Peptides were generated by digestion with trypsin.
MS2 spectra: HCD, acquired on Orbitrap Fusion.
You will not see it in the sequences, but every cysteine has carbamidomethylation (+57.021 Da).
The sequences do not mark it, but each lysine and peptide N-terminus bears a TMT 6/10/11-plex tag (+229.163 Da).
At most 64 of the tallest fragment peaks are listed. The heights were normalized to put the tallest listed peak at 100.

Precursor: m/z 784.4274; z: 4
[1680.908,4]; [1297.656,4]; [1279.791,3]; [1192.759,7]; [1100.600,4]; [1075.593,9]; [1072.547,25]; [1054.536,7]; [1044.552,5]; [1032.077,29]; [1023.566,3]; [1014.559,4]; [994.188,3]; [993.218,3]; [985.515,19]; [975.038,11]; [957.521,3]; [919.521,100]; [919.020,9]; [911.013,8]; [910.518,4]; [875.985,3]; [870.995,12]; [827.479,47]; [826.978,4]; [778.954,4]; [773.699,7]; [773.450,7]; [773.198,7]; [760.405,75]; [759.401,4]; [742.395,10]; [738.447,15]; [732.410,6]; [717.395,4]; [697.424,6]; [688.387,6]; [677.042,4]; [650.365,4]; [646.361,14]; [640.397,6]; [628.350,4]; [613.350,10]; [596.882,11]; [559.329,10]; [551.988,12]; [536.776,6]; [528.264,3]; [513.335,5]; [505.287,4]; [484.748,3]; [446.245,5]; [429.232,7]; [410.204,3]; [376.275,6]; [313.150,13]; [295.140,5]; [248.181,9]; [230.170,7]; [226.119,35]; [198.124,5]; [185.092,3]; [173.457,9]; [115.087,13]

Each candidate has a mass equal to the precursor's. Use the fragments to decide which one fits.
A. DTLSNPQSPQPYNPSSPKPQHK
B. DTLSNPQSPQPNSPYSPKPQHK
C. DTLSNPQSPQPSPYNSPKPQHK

C: DTLSNPQSPQPSPYNSPKPQHK.

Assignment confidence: 0.99
Ions assigned: 185.092 is internal-SP | 198.124 is internal-PQ-CO | 226.119 is internal-PQ | 230.170 is intact tag | 295.140 is internal-PQS-H2O | 313.150 is internal-PQS | 376.275 is y(1) | 410.204 is internal-PQSP | 446.245 is b(2) | 513.335 is y(2) | 551.988 is y(10)^3 | 559.329 is b(3) | 596.882 is y(6)^2 | 613.350 is y(12)^3 | 628.350 is b(4)-H2O | 640.397 is y(7)^2 | 646.361 is b(4) | 688.387 is y(14)^3 | 697.424 is y(8)^2 | 717.395 is y(15)^3 | 732.410 is a(5) | 738.447 is y(4) | 742.395 is b(5)-H2O | 760.405 is b(5) | 778.954 is y(9)^2 | 827.479 is y(10)^2 | 870.995 is y(11)^2 | 910.518 is y(12)-H2O^2 | 911.013 is y(12)-NH3^2 | 919.521 is y(12)^2 | 957.521 is a(7) | 975.038 is y(13)-NH3^2 | 985.515 is b(7) | 1023.566 is y(14)-NH3^2 | 1032.077 is y(14)^2 | 1044.552 is a(8) | 1054.536 is b(8)-H2O | 1072.547 is b(8) | 1075.593 is y(15)^2 | 1192.759 is y(6) | 1279.791 is y(7) | 1297.656 is b(10)